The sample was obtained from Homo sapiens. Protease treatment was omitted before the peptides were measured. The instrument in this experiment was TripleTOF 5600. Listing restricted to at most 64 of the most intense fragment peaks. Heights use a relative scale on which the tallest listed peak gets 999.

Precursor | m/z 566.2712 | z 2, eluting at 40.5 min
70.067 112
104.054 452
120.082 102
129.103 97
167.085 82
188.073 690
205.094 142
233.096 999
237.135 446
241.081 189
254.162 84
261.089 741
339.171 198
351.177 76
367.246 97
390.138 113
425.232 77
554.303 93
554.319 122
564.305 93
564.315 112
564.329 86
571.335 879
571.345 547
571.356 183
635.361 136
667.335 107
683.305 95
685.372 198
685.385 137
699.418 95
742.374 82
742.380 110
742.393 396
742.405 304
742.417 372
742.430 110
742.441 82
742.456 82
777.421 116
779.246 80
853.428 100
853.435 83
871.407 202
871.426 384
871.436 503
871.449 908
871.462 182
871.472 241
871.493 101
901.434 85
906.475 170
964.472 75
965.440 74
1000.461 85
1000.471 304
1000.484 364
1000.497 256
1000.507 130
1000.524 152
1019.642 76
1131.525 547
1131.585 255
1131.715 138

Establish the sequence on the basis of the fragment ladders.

The precursor at m/z 566.2712, charge 2+, has a neutral mass of 1130.528 Da.

y ions, from the C-terminus, starting at water plus a proton (19.018):
y1 205.094: +186.076 = W
y? 571.335: +366.241 = a gap, left open
y? 685.372: +114.037 = N
y? 742.405: +57.033 = G
y? 871.436: +129.031 = E
y? 1000.484: +129.048 = E
Step from the last y ion to MH+: 131.05 = M

b ions: N-terminus first, starting mass one proton (1.007):
b2 261.089: +260.082 = maybe E + M; order not shown
b3 390.138: +129.049 = E

Partial sequence: MEEGN[366.241 Da]W.

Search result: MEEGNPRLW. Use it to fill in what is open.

- PRL: calculated 366.238, observed 366.241
Its calculated mass is 1130.518 Da, and the precursor gives 1130.528.

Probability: 0.99
Explained peaks:
m/z 70.067: imm. P
m/z 104.054: imm. M
m/z 205.094: y1
m/z 233.096: a2
m/z 261.089: b2
m/z 367.246: int. PRL
m/z 390.138: b3
m/z 554.303: y4-NH3
m/z 571.335: y4
m/z 685.372: y5
m/z 742.405: y6
m/z 853.435: y7-H2O
m/z 871.436: y7
m/z 1000.484: y8
m/z 1131.525: parent